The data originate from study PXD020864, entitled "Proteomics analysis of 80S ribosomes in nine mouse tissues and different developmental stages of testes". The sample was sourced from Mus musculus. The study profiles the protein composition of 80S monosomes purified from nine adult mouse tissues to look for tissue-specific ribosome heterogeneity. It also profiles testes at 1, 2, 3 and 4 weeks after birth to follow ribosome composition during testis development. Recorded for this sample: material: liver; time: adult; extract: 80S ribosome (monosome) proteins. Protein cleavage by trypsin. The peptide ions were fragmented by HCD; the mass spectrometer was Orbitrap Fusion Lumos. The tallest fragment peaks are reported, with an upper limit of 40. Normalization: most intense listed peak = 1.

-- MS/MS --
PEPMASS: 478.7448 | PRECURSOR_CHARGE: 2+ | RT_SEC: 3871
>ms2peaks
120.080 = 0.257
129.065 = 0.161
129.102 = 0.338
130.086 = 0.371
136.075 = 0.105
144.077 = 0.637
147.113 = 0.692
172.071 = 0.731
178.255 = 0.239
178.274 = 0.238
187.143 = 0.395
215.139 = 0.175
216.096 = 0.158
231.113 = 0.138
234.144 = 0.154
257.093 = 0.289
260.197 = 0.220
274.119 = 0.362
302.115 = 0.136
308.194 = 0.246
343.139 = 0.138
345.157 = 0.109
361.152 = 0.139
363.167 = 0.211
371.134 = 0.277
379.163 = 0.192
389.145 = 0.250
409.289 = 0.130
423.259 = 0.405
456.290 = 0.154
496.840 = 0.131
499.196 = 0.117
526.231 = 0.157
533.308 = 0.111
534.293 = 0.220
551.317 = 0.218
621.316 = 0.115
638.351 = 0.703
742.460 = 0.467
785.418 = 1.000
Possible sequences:
1) NGFSLGFSK [99%]
Mods: none | Elemental formula: C44H65N11O13 | Precursor error: -1.3 ppm | Matched intensity: 53% | Backbone bonds with an ion: 5 of 8 | From protein: Palmitoyltransferase ZDHHC2 (Zdhhc2, P59267) | Position in protein: 257-265 | Protein's organism: Mus musculus | Precursor neutral mass: 955.475 Da | Order not fixed by the main ion series: N1-G2, L5-F7
Assignments: immonium F (120.08); y1-H2O (129.10); y1-NH3 (130.09); a2 (144.08); y1 (147.11); b2 (172.07); y2 (234.14); b3-NH3 (302.12); b4-NH3 (389.15); y5-H2O (533.31); y5-NH3 (534.29); y5 (551.32); y6-NH3 (621.32); y6 (638.35); y7 (785.42)